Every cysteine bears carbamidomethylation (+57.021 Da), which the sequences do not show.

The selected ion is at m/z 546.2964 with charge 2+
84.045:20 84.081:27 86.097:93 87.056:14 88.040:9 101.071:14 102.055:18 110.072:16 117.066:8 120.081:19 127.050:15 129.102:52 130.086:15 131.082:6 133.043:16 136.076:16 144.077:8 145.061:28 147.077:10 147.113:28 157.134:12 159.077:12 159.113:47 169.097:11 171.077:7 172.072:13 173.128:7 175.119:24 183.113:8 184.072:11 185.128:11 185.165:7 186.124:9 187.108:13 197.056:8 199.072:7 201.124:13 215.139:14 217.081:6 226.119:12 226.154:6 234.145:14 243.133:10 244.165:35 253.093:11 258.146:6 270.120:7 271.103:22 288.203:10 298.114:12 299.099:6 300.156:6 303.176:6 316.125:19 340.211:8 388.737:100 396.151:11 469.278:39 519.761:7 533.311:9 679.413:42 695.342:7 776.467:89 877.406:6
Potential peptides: {"GSGNPPLPQPK": "99%"}
Chemical formula: C48H78N14O15
Error: +1.0 ppm
Share of listed intensity explained: 63%
Bond coverage: 6 of 10
Protein match: Enkurin superfamily protein (GL50803_0016996, A0A644FAR5)
Residues: 72-82
Residues the ladder does not order: G1-S2, G3-N4, P6-L7, P8-Q9
Explained peaks:
84.05,imm Q-NH3
84.08,imm K-NH3
86.10,imm L/I
87.06,imm N
101.07,imm Q
117.07,a2+
127.05,b2-H2O+
129.10,y1-H2O+
130.09,y1-NH3+
144.08,int(GN-CO)
145.06,b2+
147.11,y1+
172.07,int(GN)
184.07,b3-H2O+
226.12,int(PQ)
226.15,y2-H2O+
244.17,y2+
298.11,b4-H2O+
299.10,b4-NH3+
316.13,b4+
340.21,y6++
388.74,y7++
396.15,b5-NH3+
469.28,y4+
533.31,int(PPLPQ)
679.41,y6+
776.47,y7+

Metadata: Source species: Giardia lamblia ATCC 50803. The sample: material: trophozoite cells; medium: TYI-S-33; strain: WB-C6; genotype: parental, metronidazole sensitive. Proteolysis was carried out with trypsin. Fragmentation by HCD; spectra measured on Q Exactive Plus.